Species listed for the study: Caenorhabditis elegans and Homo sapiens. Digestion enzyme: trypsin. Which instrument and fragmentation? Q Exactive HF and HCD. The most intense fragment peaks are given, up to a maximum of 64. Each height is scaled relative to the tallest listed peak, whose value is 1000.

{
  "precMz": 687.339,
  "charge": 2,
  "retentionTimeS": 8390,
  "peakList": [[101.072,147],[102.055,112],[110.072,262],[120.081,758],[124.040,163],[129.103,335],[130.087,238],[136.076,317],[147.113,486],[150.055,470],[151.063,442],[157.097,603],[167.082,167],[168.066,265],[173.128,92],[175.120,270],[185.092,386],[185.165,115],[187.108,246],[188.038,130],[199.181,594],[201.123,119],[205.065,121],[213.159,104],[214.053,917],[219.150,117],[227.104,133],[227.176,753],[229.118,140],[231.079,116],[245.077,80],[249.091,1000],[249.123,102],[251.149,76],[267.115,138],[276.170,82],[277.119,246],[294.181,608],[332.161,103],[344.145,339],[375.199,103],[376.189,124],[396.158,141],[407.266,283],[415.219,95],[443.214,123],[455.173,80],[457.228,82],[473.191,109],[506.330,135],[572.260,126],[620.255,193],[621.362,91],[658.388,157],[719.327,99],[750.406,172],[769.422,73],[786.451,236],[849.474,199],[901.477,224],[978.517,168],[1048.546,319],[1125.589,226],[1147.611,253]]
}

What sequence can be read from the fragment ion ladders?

For the precursor at m/z 687.339 in charge state 2+, the neutral mass is 1372.663 Da.

From the C-terminus, the y series, with water plus one proton (19.018) as its origin:
y1 147.113: +128.095 = K
y2 294.181: +147.068 = F
y3 407.266: +113.085 = L/I
y4 506.330: +99.064 = V
y5 621.362: +115.032 = D
y6 750.406: +129.044 = E
y7 849.474: +99.068 = V
y8 978.517: +129.043 = E
y9 1125.589: +147.072 = F
From the final y ion to the full peptide (MH+): 248.08 = maybe M(+15.99) + T; order not shown

b ladder, read from the N-terminal end, beginning with a proton (1.007):
b2 249.091: +248.084 = maybe M(+15.99) + T; order not shown
b3 396.158: +147.067 = F

From these steps alone: (248.084 Da)FEVEDVLFK. L stands for leucine or isoleucine, which have the same mass.

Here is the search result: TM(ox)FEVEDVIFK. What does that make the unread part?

TM(ox) weighs 248.083, for the gap of 248.084.
The peptide's calculated mass is 1372.658 Da.

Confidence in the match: 0.99
Assigned peaks: immonium E = 102.055, immonium F = 120.081, y1-H2O = 129.103, y1-NH3 = 130.087, y1 = 147.113, b2-CH4SO = 185.092, b2-H2O = 231.079, b2 = 249.091, y2-H2O = 276.170, y2 = 294.181, b3-CH4SO = 332.161, int(VED) = 344.145, int(FEV) = 376.189, b3 = 396.158, y3 = 407.266, int(VEDV) = 443.214, int(EDVI) = 457.228, int(EVED) = 473.191, y4 = 506.330, y5 = 621.362, y6 = 750.406, y7 = 849.474, y8 = 978.517, y9 = 1125.589